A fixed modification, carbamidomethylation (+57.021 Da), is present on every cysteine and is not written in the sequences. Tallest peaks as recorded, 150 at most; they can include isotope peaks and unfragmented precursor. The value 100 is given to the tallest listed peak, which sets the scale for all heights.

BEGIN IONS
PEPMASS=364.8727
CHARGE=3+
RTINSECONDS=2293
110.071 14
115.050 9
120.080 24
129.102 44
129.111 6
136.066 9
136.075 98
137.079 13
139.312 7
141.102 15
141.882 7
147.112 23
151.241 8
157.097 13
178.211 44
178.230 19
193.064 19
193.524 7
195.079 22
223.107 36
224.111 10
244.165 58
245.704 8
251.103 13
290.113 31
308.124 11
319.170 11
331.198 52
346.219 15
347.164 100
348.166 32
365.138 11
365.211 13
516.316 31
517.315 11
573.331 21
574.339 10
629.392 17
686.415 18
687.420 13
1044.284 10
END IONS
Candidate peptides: {"VGSYLK[+114.0429]SPK": "very high"}
Chemical formula: C49H81N13O15; Mass error: -1.1 ppm; Bonds covered: 6 of 8; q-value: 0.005; Precursor neutral mass: 1091.596 Da; Residues whose order the peaks leave open: V1-G2, S3-Y4
Annotation:
- 129.102: a2
- 136.075: imm. Y
- 137.079: imm. Y+i
- 147.112: y1
- 157.097: b2
- 244.165: y2
- 290.113: internal-GSY-H2O
- 308.124: internal-GSY
- 331.198: y3
- 573.331: y4
- 574.339: y4+i
- 686.415: y5
- 687.420: y5+i

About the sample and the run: This sample is of Homo sapiens origin. Sample conditions: strain: HEK293T; material: cells; genotype: mysterin RING finger mutant (H4014N) overexpression; extract: K-ε-GG ubiquitin remnant peptide enrichment. Protease: trypsin. Fragmentation was carried out by HCD, with Orbitrap Fusion Lumos as the instrument.